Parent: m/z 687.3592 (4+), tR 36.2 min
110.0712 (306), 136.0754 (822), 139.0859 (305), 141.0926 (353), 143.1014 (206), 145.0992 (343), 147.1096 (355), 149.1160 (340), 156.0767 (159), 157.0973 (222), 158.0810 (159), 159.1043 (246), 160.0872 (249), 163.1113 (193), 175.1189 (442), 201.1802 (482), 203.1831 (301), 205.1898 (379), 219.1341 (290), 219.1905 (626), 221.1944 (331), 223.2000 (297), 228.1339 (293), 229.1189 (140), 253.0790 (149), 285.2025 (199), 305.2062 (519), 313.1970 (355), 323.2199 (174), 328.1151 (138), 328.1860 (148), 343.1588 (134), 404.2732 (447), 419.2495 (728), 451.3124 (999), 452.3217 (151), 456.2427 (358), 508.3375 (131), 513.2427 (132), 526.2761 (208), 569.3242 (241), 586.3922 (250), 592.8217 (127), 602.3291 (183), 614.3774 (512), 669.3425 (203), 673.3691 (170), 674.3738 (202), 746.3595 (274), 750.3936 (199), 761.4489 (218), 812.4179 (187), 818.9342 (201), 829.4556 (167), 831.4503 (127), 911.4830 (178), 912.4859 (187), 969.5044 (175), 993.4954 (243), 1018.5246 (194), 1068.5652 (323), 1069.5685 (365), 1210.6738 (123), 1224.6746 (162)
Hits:
1. [+304.2054]-NPDDISK[+304.2054]EEYGEFYK[+304.2054] (0.90)
Modified residues: an iTRAQ 8-plex tag on the N-terminus, an iTRAQ 8-plex tag on K7 and an iTRAQ 8-plex tag on K15; Calculated mass: 2745.4266 Da; Explained intensity: 23%; Bond coverage: 6 of 14; Residues the ladder does not order: P2-D4, I5-E9, Y10-E12
Peak assignments: [(451.3124, "y1"), (614.3774, "y2"), (761.4489, "y3"), (419.2495, "b1"), (746.3595, "b4"), (818.9342, "b9^2"), (993.4954, "b12^2"), (328.1151, "internal PDD"), (136.0754, "Imm-Y")]

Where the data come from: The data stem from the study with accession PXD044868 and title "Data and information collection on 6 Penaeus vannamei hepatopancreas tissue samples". The sample material stems from Penaeus vannamei. Sample conditions: material: hepatopancreas; treatment: white spot syndrome virus infection; time: 12 h post infection. For digestion, trypsin was used. MS/MS acquired on Q Exactive HF.